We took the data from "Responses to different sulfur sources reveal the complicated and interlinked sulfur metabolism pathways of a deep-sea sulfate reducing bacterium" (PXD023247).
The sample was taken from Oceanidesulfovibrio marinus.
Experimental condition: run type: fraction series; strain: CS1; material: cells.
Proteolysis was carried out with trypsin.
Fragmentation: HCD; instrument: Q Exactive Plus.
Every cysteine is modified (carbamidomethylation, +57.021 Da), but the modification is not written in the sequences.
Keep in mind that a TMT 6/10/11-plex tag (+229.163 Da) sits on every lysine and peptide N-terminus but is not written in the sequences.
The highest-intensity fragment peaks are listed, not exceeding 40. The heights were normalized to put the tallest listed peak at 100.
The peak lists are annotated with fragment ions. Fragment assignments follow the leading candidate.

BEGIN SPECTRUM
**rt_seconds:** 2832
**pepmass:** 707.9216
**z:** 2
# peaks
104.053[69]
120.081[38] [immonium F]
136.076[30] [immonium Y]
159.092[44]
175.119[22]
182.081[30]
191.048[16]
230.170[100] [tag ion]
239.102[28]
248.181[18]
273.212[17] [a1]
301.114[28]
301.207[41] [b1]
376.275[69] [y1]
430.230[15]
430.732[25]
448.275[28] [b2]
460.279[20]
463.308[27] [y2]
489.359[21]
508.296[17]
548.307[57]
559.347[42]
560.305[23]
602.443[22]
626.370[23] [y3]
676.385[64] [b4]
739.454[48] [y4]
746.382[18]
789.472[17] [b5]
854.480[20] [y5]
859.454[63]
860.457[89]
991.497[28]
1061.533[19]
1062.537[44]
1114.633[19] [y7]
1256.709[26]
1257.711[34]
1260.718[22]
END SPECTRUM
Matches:
* AFLDLYSK (0.99)
Precursor error: +0.9 ppm
Share of listed intensity explained: 39%
Backbone bonds with an ion: 7 of 7
From protein: Replicative DNA helicase (dnaB, A0A6M4XFF4)
Position in protein: 75-82
Species: Oceanidesulfovibrio marinus
Precursor neutral mass: 1413.829 Da
Stretches of unproven order: none